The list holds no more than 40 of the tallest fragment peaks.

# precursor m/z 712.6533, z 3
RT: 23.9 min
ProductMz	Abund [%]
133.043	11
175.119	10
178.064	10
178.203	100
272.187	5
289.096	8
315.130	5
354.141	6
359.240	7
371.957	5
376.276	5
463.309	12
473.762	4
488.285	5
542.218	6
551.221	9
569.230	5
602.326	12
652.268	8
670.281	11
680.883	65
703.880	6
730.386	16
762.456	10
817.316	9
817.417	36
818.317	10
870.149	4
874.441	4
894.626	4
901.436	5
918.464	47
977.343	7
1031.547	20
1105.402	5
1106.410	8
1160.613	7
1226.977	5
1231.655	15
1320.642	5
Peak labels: y1 +R = 175.12, y3 +AL = 359.24, y4 +E = 488.29, y5 +N = 602.33, y6 +Q = 730.39, y7 +S = 817.42, y8 +T = 918.46, y9 +L = 1031.55, b3 +SEH = 354.14, b5 +SQ = 569.23, b6 +T = 670.28, b7 +M[Oxidation] = 817.32, b8 +C[Carbamidomethyl] = 977.34, b9 +Q = 1105.40, y8-NH3 = 901.44, b5-H2O = 551.22, b6-H2O = 652.27, int. C[Carbamidomethyl]Q = 289.10, int. NEA = 315.13, imm(C(cam)) = 133.04
Assignment: SEHSQTM[Oxidation]C[Carbamidomethyl]QLTSQNEALR
Confidence: high
Modified residues: oxidation on M7 and carbamidomethylation on C8 | Formula: C83H138N28O34S2 | Mass error: +0.4 ppm | Intensity explained: 45% | Backbone bonds with an ion: 13 of 17 | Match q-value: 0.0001 | Source protein: GRIP and coiled-coil domain-containing protein 2 (Gcc2, Q8CHG3) | Location: 1415-1432 | Protein's organism: Mus musculus | Residues the ladder does not order: S1-H3, S4-Q5, A16-L17

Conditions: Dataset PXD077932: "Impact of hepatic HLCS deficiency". This one is from Mus musculus. The sample: run type: fraction series; material: liver; genotype: Hlcs floxed; time: 24 h fasted; tmt mix: eGFP-injected control and iCre-injected Hlcs liver knockout; fraction: 11. The digesting enzyme was trypsin. MS/MS on Orbitrap Fusion Lumos, fragmentation by HCD.